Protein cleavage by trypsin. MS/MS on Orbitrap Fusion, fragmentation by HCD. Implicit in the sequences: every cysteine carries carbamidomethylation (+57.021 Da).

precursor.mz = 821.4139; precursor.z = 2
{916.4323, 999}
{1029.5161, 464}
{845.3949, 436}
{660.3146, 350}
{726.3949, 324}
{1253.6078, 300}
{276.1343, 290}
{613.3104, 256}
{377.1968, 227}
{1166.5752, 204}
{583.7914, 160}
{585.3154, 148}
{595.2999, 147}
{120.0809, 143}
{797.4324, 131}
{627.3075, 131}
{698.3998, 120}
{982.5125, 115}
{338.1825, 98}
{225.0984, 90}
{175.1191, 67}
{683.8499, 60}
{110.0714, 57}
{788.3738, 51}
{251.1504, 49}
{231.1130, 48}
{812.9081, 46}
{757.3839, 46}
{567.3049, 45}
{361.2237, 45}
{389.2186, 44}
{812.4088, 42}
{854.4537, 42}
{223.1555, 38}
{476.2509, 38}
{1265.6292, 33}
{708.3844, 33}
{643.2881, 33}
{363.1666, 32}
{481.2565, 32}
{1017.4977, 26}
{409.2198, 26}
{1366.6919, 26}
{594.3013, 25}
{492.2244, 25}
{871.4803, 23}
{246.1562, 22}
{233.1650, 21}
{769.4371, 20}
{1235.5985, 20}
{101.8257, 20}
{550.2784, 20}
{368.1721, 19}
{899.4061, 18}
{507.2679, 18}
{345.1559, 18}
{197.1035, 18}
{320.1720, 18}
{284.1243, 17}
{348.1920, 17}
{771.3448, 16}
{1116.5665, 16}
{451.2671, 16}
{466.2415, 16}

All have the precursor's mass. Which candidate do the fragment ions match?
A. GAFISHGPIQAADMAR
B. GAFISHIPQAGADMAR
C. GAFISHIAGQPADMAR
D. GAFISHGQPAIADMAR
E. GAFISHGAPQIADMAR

GAFISHIAGQPADMAR, listed as C.

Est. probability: 99%
Explained peaks:
* 175.1191 = y1 +R
* 246.1562 = y2 +A
* 377.1968 = y3 +M
* 492.2244 = y4 +D
* 660.3146 = y6 +PA
* 788.3738 = y7 +Q
* 845.3949 = y8 +G
* 916.4323 = y9 +A
* 1029.5161 = y10 +I
* 1166.5752 = y11 +H
* 583.7914 = y11²⁺
* 1253.6078 = y12 +S
* 627.3075 = y12²⁺
* 1366.6919 = y13 +I
* 683.8499 = y13²⁺
* 757.3839 = y14²⁺ +F
* 276.1343 = b3 +GAF
* 389.2186 = b4 +I
* 476.2509 = b5 +S
* 613.3104 = b6 +H
* 726.3949 = b7 +I
* 797.4324 = b8 +A
* 854.4537 = b9 +G
* 982.5125 = b10 +Q
* 1265.6292 = b13 +PAD
* 643.2881 = y6-NH3
* 771.3448 = y7-NH3
* 899.4061 = y9-NH3
* 1235.5985 = y12-H2O
* 595.2999 = b6-H2O
* 708.3844 = b7-H2O
* 361.2237 = a4
* 585.3154 = a6
* 698.3998 = a7
* 769.4371 = a8
* 812.4088 = precursor-H2O²⁺
* 812.9081 = precursor-NH3²⁺
* 197.1035 = internal-SH-CO
* 223.1555 = internal-HI-CO
* 225.0984 = internal-SH
* 251.1504 = internal-HI
* 284.1243 = internal-PAD
* 320.1720 = internal-ISH-H2O
* 338.1825 = internal-ISH
* 348.1920 = internal-FIS
* 409.2198 = internal-SHIA
* 451.2671 = internal-ISHI
* 110.0714 = imm(H)
* 120.0809 = imm(F)